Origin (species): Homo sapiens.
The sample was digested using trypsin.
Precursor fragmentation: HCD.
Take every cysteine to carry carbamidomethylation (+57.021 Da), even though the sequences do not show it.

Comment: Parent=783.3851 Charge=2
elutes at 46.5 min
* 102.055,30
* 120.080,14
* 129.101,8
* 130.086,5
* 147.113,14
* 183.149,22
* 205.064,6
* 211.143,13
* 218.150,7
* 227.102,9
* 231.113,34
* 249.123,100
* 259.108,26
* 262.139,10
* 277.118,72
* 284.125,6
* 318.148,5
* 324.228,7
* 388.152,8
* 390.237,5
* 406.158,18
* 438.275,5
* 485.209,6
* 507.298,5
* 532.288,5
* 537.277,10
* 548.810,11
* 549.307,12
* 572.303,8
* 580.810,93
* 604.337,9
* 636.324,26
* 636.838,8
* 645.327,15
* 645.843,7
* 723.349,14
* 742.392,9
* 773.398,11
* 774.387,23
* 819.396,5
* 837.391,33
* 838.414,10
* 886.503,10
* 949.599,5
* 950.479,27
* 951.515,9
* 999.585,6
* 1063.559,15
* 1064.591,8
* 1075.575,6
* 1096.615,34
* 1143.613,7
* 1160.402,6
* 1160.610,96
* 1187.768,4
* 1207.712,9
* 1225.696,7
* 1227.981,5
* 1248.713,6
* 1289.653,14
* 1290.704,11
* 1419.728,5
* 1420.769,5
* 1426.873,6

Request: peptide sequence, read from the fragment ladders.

Precursor neutral mass is 1564.756 Da (m/z 783.3851, charge state 2+).

Here is the y series, read from the C-terminus and starting from water plus a proton (19.018):
y1 147.113: +128.095 = K
y2 262.139: +115.026 = D
y3 390.237: +128.098 = K
y5 723.349: +333.112 = a gap that fits M(+15.99) + W (order open)
y6 837.391: +114.042 = N
y7 950.479: +113.088 = L/I
y8 1063.559: +113.080 = L/I
y9 1160.610: +97.051 = P
y10 1289.653: +129.043 = E
From the last y ion to the intact peptide (MH+): 276.11 = a gap that fits E + F (order open)

b ions, from the N-terminus, starting at a proton (1.007):
b2 277.118: +276.111 = a gap that fits E + F (order open)
b3 406.158: +129.040 = E

Together the steps give (276.111 Da)EPLLN(333.112 Da)KDK, with each open stretch written as its mass. Each L may be isoleucine.

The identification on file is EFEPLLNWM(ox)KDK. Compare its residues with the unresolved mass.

The gap of 276.111 is EF, calculated 276.111.
The gap of 333.112 is WM(ox), calculated 333.115.
The peptide's calculated mass is 1564.760 Da.

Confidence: confident, 99%
Labelled peaks: 147.113 [y1], 262.139 [y2], 390.237 [y3], 723.349 [y5], 837.391 [y6], 950.479 [y7], 1063.559 [y8], 532.288 [y8++], 1160.610 [y9], 580.810 [y9++], 1289.653 [y10], 645.327 [y10++], 277.118 [b2], 406.158 [b3], 129.101 [y1-H2O], 130.086 [y1-NH3], 773.398 [y6-CH4SO], 1096.615 [y9-CH4SO], 548.810 [y9-CH4SO++], 636.324 [y10-H2O++], 259.108 [b2-H2O], 388.152 [b3-H2O], 102.055 [a1], 249.123 [a2], 774.387 [precursor-H2O++], 183.149 [int. PL-CO], 211.143 [int. PL], 227.102 [int. EP], 324.228 [int. PLL], 120.080 [immonium F], 549.307 [y9-CH4SO++ isotope]